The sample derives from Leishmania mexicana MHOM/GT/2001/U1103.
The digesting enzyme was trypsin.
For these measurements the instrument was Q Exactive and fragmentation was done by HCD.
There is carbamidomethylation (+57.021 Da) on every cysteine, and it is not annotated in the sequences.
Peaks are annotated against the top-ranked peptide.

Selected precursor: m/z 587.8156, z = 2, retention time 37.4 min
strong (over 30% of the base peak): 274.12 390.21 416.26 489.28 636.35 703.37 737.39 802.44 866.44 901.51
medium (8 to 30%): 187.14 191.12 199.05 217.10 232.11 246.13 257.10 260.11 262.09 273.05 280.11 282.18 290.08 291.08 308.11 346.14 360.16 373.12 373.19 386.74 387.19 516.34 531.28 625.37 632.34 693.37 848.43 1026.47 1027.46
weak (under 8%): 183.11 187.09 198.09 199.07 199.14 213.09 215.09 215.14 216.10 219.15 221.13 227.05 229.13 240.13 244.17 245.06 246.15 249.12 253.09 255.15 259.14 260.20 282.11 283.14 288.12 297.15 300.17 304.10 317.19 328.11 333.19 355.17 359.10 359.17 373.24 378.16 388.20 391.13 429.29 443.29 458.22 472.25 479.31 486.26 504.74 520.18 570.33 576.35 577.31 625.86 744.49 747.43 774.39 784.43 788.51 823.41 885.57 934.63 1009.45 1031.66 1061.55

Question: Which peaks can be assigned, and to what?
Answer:
ion	m/z
y2+ +AR	246.15
y3+ +A	317.19
y4+ +V	416.26
y5+ +D	531.28
y6+ +T	632.34
y7+ +A	703.37
y8+ +V	802.44
y9+ +V	901.51
y10+ +C	1061.55
b2+ +LC	274.12
b3+ +V	373.19
b4+ +V	472.25
y2-NH3+	229.13
y3-NH3+	300.17
y8-H2O+	784.43
b3-H2O+	355.17
a2+	246.13
ATD internal	288.12
CVV internal	359.17
VATD internal	387.19

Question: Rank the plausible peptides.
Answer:
* LCVVATDVAAR [very strong]
Likely interfering peptide: FCETFVGGTR (2+), giving b2+ 308.11, y3+ 333.19, y4+ 390.21, y5+ 489.28, y6+ 636.35, y7+ 737.39, y8+ 866.44, y9+ 1026.47